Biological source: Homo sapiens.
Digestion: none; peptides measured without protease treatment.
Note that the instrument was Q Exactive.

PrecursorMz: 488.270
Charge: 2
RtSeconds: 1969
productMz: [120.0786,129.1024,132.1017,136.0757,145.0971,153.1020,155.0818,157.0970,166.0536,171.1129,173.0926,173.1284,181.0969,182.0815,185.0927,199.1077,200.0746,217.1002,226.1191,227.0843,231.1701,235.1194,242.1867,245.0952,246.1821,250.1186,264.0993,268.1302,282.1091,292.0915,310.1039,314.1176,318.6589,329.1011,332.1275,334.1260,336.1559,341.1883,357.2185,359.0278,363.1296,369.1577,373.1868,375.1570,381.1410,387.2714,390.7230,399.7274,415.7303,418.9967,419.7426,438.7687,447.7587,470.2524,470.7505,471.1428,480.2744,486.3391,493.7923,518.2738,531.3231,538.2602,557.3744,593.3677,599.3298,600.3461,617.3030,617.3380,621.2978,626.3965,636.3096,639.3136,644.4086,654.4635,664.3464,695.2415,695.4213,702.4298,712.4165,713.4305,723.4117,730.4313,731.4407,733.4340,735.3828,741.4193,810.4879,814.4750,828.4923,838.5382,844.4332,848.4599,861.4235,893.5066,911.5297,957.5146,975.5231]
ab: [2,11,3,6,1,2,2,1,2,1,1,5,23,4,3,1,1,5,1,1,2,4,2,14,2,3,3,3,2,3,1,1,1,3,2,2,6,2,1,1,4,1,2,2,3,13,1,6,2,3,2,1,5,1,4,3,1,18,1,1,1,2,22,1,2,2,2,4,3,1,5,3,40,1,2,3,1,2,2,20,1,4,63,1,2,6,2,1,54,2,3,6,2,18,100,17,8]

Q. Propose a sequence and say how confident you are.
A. M(+15.99)PSSAVRVL
How sure: high, 99%

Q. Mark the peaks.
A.
- y1 +L, 132.10
- y2 +V, 231.17
- y3 +R, 387.27
- y4 +V, 486.34
- y5 +A, 557.37
- y6 +S, 644.41
- y7 +S, 731.44
- y8 +P, 828.49
- b2 +M(+15.99)P, 245.10
- b3 +S, 332.13
- b7++, 373.19
- b8 +V, 844.43
- y6-H2O, 626.40
- y7-H2O, 713.43
- y7-H2O++, 357.22
- y8-H2O, 810.49
- b2-CH4SO, 181.10
- b2-H2O, 227.08
- b3-CH4SO, 268.13
- b3-H2O, 314.12
- a2, 217.10
- prec, 975.52
- internal PS-CO, 157.10
- internal AV, 171.11
- internal PS, 185.09

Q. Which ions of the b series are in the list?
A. b2, b3, b7 and b8.